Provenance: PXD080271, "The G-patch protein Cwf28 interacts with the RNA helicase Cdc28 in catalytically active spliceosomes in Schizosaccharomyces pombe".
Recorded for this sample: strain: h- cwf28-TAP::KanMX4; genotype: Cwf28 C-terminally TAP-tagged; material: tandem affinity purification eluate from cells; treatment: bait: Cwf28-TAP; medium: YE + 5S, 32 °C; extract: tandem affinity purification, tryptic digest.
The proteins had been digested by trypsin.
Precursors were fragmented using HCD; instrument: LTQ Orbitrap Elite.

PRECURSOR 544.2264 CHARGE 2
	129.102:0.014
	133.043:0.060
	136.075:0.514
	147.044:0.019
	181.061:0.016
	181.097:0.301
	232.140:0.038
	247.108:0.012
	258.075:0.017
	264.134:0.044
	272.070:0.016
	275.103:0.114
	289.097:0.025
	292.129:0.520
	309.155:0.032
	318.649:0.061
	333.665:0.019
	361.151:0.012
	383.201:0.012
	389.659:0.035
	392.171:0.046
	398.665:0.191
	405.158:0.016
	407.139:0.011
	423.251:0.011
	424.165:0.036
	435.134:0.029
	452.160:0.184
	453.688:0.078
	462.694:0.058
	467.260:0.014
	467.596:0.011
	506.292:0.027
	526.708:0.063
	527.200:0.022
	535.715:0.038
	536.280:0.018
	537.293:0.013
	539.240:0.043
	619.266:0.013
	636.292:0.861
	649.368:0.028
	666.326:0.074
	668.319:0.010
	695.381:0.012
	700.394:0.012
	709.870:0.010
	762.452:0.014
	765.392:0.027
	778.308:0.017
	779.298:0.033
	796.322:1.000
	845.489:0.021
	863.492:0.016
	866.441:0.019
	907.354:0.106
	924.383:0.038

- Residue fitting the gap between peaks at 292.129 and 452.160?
  Measured gap 160.031 versus residue mass 160.031: a match to cysteine (C) with carbamidomethylation.

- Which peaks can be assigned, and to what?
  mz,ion
796.32,y_6
636.29,y_5
292.13,b_2
136.08,immonium Y
398.67,y_6++
452.16,b_3
275.10,b_2-NH3
907.35,y_7-NH3
318.65,y_5++
133.04,immonium C(cam)
462.69,y_7++
392.17,y_3
264.13,a_2
539.24,y_4
535.72,p-NH3++
924.38,y_7
232.14,y_2
424.17,a_3
779.30,y_6-NH3
435.13,b_3-NH3
289.10,internal QC[Carbamidomethyl]
405.16,internal C[Carbamidomethyl]PF
619.27,y_5-NH3

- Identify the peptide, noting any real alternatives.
  YQC[Carbamidomethyl]PFC[Carbamidomethyl]GR - very high

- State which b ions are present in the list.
  b2 and b3.